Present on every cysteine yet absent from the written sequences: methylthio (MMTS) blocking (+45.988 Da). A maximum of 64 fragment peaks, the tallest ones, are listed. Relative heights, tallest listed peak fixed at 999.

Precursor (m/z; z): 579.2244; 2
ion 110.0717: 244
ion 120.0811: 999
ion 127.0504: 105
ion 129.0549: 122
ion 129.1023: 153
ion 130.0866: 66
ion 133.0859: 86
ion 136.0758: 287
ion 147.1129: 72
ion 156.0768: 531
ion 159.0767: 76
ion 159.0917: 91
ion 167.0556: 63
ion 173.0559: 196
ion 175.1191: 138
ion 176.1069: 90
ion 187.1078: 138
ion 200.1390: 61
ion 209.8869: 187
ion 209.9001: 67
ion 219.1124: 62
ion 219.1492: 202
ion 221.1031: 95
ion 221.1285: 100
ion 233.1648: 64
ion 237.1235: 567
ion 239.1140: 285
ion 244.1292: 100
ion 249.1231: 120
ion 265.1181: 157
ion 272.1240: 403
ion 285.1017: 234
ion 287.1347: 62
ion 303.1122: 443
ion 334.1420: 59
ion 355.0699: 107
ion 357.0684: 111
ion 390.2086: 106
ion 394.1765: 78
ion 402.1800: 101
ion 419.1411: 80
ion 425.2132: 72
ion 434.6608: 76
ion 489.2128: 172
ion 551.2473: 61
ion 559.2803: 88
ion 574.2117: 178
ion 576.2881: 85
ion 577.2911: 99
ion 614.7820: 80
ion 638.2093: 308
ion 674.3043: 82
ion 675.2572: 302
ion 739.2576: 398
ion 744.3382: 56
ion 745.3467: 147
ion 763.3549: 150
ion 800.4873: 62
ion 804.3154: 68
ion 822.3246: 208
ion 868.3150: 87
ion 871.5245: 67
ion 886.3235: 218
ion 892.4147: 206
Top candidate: GDVFTCSVM[Oxidation]H
P(correct): 99%
Theoretical neutral mass: 1156.4351 Da
Bonds covered: 8 of 9
Precursor neutral mass: 1156.434 Da
Termini: one end was not made by the enzyme
Peaks accounted for: 156.08 (y(1)); 303.11 (y(2)); 402.18 (y(3)); 489.21 (y(4)); 638.21 (y(5)); 739.26 (y(6)); 886.32 (y(7)); 173.06 (b(2)); 272.12 (b(3)); 239.11 (y(2)-CH4SO); 285.10 (y(2)-H2O); 425.21 (y(4)-CH4SO); 574.21 (y(5)-CH4SO); 675.26 (y(6)-CH4SO); 822.32 (y(7)-CH4SO); 868.32 (y(7)-H2O); 434.66 (y(7)-H2O^2); 244.13 (a(3)); 187.11 (SV internal); 221.13 (FT-CO internal); 249.12 (FT internal); 334.14 (SVM[Oxidation] internal); 110.07 (H immonium); 120.08 (F immonium)

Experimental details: The study's record names Caenorhabditis elegans and Homo sapiens. The sample was digested using trypsin. MS2 fragmentation method: HCD.